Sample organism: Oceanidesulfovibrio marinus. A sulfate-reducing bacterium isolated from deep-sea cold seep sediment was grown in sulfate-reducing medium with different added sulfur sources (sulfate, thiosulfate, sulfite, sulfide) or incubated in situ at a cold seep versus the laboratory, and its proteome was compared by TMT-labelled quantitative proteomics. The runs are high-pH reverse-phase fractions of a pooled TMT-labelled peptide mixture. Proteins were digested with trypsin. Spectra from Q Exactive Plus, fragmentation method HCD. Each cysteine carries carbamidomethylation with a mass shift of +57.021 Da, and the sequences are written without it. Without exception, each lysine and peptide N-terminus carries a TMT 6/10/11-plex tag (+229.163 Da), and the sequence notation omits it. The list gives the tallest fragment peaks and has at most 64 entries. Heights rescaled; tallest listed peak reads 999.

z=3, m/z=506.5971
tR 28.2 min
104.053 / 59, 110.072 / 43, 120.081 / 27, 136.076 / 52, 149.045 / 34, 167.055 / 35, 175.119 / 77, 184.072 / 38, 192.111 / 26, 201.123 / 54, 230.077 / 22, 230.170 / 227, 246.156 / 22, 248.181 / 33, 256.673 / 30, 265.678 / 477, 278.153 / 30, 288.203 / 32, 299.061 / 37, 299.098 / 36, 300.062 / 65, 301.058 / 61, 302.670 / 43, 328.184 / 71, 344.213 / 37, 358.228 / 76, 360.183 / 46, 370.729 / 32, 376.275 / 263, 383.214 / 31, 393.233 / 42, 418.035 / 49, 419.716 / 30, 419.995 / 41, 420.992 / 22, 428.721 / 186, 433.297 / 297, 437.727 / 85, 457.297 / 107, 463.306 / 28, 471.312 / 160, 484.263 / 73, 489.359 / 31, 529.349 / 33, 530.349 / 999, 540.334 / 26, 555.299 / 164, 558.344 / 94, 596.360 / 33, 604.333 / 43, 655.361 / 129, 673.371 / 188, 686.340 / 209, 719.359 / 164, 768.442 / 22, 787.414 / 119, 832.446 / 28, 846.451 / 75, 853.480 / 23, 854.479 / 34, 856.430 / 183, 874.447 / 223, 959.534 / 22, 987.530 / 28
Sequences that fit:
1. NLM[+15.9949]DIMATHAR: 0.99
PTMs: oxidation on M3 | Molecular formula: C60[13C]4H109N18[15N]O19S2 | Calculated monoisotopic mass: 1516.7693 Da | Error: +0.1 ppm
Interpreted peaks: 175.119 -> y1, 246.156 -> y2, 383.214 -> y3, 192.111 -> y3++, 484.263 -> y4, 555.299 -> y5, 278.153 -> y5++, 686.340 -> y6, 344.213 -> b1, 457.297 -> b2, 604.333 -> b3, 719.359 -> b4, 832.446 -> b5, 540.334 -> b3-CH4SO, 655.361 -> b4-CH4SO, 768.442 -> b5-CH4SO, 104.053 -> immonium M, 110.072 -> immonium H, 230.170 -> cleaved tag